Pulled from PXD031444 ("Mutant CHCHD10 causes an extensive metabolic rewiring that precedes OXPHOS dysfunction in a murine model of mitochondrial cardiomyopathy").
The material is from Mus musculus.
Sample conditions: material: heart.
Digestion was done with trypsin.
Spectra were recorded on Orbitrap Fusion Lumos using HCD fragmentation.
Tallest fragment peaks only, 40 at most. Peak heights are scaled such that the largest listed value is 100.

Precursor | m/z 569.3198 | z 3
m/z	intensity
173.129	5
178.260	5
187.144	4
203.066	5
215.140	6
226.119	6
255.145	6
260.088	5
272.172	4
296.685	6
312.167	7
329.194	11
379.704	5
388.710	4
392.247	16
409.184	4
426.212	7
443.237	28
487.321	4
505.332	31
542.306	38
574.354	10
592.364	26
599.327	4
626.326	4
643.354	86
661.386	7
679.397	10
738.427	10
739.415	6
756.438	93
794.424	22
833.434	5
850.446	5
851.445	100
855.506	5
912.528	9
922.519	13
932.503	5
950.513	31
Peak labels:
- y2 +PR, 272.17
- y3 +G, 329.19
- y4 +N, 443.24
- y5 +V, 542.31
- y6 +T, 643.35
- y7 +L, 756.44
- y8 +V, 855.51
- y9 +G, 912.53
- b1 +[TMTpro]-S, 392.25
- b2 +L, 505.33
- b3 +S, 592.36
- b4 +S, 679.40
- b5 +D, 794.42
- b6 +G, 851.45
- b7 +V, 950.51
- y2-NH3, 255.15
- y3-NH3, 312.17
- y4-NH3, 426.21
- y6-NH3, 626.33
- y7-H2O, 738.43
- y7-NH3, 739.42
- b2-H2O, 487.32
- b3-H2O, 574.35
- b4-H2O, 661.39
- b6-H2O, 833.43
- b7-H2O, 932.50
- a7, 922.52
- LT-CO internal, 187.14
- SD internal, 203.07
- LT internal, 215.14
- SDG internal, 260.09
Possible peptides: {"[TMTpro]-SLSSDGVLTVNGPR": "99%"}
Formula: C66[13C]7H125N19[15N]2O25
Bonds covered: 12 of 13
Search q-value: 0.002
Source protein: Alpha-crystallin B chain (Cryab, P23927)
Position in protein: 136-149
Species: Mus musculus
Order not fixed by the main ion series: P13-R14